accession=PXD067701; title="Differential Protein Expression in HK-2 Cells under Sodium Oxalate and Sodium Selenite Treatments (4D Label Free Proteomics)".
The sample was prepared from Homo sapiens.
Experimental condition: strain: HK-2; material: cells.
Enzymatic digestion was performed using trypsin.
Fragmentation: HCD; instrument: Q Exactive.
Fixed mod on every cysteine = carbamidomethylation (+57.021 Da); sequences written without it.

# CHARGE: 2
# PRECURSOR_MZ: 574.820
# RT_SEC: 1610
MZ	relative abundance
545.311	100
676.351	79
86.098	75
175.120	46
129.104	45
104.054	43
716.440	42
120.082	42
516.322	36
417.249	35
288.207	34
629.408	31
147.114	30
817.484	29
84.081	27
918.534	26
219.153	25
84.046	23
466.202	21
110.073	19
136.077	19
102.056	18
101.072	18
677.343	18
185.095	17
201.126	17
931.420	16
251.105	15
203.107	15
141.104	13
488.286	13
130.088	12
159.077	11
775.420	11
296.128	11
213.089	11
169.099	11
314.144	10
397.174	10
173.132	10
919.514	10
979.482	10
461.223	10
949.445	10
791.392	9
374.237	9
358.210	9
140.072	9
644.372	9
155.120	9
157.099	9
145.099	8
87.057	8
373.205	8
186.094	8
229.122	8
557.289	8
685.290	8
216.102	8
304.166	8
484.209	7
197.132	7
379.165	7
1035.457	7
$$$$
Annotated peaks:
y(1) +R	175.12
y(2) +E	304.17
y(3) +L	417.25
y(4) +V	516.32
y(5) +L	629.41
y(6) +S	716.44
y(7) +T	817.48
y(8) +T	918.53
b(2)-18	213.09
b(3)-18	314.14
a(1)	102.06
a(2)	203.11
immonium E-18	84.05
immonium L/I	86.10
Peptide candidates:
* ETTTSLVLER: 0.99
Modified residues: none
Elemental formula: C48H85N13O19
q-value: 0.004
Source protein: Single-stranded DNA-binding protein, mitochondrial (SSBP1, Q04837)
Precursor neutral mass: 1147.625 Da
Specificity: one end was not made by the enzyme